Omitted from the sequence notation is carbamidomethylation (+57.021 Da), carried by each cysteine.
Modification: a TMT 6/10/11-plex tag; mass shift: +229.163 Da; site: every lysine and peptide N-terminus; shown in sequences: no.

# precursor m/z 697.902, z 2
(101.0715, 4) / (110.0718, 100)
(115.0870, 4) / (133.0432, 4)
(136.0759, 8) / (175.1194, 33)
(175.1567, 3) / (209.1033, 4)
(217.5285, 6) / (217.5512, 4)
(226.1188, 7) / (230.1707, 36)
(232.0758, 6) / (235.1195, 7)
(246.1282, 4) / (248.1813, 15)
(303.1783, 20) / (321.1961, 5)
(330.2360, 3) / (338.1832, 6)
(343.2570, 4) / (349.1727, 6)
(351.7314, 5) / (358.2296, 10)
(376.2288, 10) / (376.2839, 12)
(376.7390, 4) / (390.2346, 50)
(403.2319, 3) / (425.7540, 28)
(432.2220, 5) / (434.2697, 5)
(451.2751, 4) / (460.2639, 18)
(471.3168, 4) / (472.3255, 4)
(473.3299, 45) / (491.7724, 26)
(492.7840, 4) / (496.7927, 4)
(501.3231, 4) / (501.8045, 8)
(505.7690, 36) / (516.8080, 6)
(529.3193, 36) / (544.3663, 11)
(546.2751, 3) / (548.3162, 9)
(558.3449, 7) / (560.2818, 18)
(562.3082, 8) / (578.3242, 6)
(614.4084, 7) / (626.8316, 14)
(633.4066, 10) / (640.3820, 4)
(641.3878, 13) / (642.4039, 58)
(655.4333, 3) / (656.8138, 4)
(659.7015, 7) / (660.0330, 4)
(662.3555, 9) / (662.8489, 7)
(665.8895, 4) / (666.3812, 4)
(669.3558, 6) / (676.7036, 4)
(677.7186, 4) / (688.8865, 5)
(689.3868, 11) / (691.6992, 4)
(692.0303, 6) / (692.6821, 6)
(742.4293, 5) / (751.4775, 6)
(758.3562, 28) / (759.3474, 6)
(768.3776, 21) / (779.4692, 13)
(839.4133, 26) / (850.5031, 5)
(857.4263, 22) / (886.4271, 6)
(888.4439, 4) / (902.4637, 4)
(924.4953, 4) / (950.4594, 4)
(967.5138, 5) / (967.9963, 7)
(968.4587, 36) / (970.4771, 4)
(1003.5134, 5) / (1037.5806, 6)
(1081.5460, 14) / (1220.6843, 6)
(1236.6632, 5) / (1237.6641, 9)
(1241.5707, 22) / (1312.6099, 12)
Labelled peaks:
110.07: immonium H
230.17: whole tag
175.12: y1
689.39: p-NH3 2+
358.23: b1
1220.68: b9
1037.58: y9
924.50: y8
496.79: b7 2+
101.07: immonium Q
471.32: b2
655.43: b4
330.24: a1
403.23: y3
Peptide: QIALHAELDR - fairly confident, 90%
Theoretical neutral mass: 1393.7881 Da
Matched intensity: 20%
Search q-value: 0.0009
Protein match: Adaptor protein, phosphotyrosine interacting with PH domain and leucine zipper 1 (Appl1, A0ABK0M7T7)
Residues: 636-645
Organism: Rattus norvegicus
Observed mass: 1393.789 Da
Probable co-eluting peptide: IGELHACIEAAHQEQR/3 at m/z 697.69, with y2 303.18, y3 432.22, b3 529.32, y4 560.28, b4 642.40, y6 768.38, b5 779.47, y7 839.41, b6 850.50, y8 968.46, y9 1081.55, y10 1241.57, y11 1312.61

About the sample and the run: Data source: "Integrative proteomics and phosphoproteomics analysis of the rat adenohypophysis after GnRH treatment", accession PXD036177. The analysed material came from Rattus norvegicus. Conditions of this sample: material: adenohypophysis; multiplexed conditions: negative control and GnRH (gonadorelin) treated. Peptides were produced with trypsin as the protease. The mass spectrometer used was Q Exactive HF, with HCD as the fragmentation method.